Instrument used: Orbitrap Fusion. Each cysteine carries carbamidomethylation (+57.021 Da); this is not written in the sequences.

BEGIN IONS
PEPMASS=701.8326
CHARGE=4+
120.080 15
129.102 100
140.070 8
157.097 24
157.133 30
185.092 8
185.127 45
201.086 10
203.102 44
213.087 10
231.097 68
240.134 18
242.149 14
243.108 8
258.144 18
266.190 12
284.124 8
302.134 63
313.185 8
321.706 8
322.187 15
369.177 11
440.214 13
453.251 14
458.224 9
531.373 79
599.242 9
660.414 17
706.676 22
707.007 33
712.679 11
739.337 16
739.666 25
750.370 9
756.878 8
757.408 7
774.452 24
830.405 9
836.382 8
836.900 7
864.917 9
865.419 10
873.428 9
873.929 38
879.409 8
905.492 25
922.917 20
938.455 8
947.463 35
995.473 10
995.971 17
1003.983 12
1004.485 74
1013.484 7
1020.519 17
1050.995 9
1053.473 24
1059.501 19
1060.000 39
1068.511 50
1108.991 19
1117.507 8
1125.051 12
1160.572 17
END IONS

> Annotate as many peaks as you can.
185.13	y1
531.37	y4
266.19	y4++
660.41	y5
774.45	y6
905.49	y7
453.25	y7++
1020.52	y8
879.41	y13++
922.92	y14++
1053.47	y16++
1117.51	y17++
157.10	b2
258.14	b3
458.22	b5
321.71	y5-H2O++
756.88	y12-H3PO4++
830.41	y13-H3PO4++
873.93	y14-H3PO4++
947.46	y15-H3PO4++
1004.49	y16-H3PO4++
1068.51	y17-H3PO4++
1108.99	y17-NH3++
1125.05	y18-H3PO4++
1160.57	y19-H3PO4++
240.13	b3-H2O
369.18	b4-H2O
440.21	b5-H2O
129.10	a2
201.09	internal EA
203.10	internal TE-CO
213.09	internal TE-H2O
231.10	internal TE
242.15	internal IQ
243.11	internal QN
284.12	internal TEA-H2O
302.13	internal TEA
313.19	internal AIQ
120.08	Imm-F

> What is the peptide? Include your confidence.
GVTEAIQNFSFR(+10.01)S(+79.97)QEDMNEPLK(+8.01)R(+10.01) 95%